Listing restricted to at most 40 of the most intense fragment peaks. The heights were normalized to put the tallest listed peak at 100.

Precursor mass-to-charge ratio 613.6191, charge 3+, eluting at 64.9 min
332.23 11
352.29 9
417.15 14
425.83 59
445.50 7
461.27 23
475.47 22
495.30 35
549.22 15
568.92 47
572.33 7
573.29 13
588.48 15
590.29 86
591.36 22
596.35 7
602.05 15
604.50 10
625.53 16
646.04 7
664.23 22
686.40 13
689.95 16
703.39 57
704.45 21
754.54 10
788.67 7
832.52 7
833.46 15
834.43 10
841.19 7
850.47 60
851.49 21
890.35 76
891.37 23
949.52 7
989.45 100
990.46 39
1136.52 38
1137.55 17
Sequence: TGNFEDPEVFLEEGQK (99%)
Mods: none
Molecular formula: C81H119N19O30
Monoisotopic mass: 1837.8370 Da
Mass error: -0.8 ppm
Cleavages seen: 9 of 15
Source protein: Pyruvate kinase (pyk, Q180P2)
Residues: 78-93
Taxon: Clostridioides difficile
Assigned peaks:
* 332.23 = y3
* 352.29 = y6(2+)
* 425.83 = y7(2+)
* 461.27 = y4
* 475.47 = y8(2+)
* 495.30 = b9(2+)
* 549.22 = b5
* 568.92 = b10(2+)
* 572.33 = y5-18
* 573.29 = y5-17
* 588.48 = y10(2+)
* 590.29 = y5
* 591.36 = y5 M+1
* 625.53 = b11(2+)
* 646.04 = y11(2+)
* 664.23 = b6
* 686.40 = y6-17
* 689.95 = b12(2+)
* 703.39 = y6
* 704.45 = y6 M+1
* 754.54 = b13(2+)
* 833.46 = y7-17
* 834.43 = y7-17 M+1
* 841.19 = y14(2+)
* 850.47 = y7
* 851.49 = y7 M+1
* 890.35 = b8
* 891.37 = b8 M+1
* 949.52 = y8
* 989.45 = b9
* 990.46 = b9 M+1
* 1136.52 = b10
* 1137.55 = b10 M+1

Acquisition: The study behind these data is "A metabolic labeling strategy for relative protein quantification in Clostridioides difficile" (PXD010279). The biological material was derived from Clostridioides difficile 630. Recorded for this sample: strain: 630Δerm; material: cells; extract: cytosolic protein fraction; medium: brain heart infusion (BHI) complex medium; time: late exponential phase; internal standard: 15N-labelled cells grown on 15N-CDCM. The digestion used trypsin. The fragmentation method was CID, and the measurements were made on LTQ Orbitrap Velos. Expect fragment mass errors of up to 0.5 m/z.